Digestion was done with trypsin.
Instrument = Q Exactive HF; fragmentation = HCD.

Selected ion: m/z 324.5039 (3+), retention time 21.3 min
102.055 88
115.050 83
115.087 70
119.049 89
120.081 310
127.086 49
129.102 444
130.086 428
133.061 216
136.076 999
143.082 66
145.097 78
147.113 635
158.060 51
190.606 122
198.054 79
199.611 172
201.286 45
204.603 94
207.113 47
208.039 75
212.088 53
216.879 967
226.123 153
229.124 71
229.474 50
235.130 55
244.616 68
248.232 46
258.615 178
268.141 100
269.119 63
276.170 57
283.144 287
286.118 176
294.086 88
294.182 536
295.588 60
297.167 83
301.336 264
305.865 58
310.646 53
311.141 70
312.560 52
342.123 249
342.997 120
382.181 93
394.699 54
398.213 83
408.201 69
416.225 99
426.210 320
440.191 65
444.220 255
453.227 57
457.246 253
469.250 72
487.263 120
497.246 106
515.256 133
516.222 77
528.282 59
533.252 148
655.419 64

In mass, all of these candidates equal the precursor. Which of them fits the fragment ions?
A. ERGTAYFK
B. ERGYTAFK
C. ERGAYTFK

Select A (ERGTAYFK).

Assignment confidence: 95%
Annotated peaks:
- 147.113: y1
- 294.182: y2
- 457.246: y3
- 229.124: y3(2+)
- 528.282: y4
- 444.220: b4
- 515.256: b5
- 129.102: y1-H2O
- 130.086: y1-NH3
- 276.170: y2-H2O
- 268.141: b2-H2O
- 426.210: b4-H2O
- 497.246: b5-H2O
- 102.055: a1
- 416.225: a4
- 487.263: a5
- 283.144: YF-CO internal
- 311.141: YF internal
- 120.081: Imm-F
- 136.076: Imm-Y